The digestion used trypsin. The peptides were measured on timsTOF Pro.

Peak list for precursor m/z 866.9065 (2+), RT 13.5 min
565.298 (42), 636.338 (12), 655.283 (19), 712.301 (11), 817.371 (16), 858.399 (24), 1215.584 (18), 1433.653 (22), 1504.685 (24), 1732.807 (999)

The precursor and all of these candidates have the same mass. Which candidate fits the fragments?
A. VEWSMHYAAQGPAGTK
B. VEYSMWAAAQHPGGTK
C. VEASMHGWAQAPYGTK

C
In terms of matched b and y ions, the counts are 2 for A, 2 for B and 8 for C.

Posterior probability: 0.99
Fragment assignments: y5 565.298, y6 636.338, b6 655.283, b7 712.301, y15^2 817.371, parent-NH3^2 858.399, y11 1215.584, y13 1433.653, y14 1504.685, parent 1732.807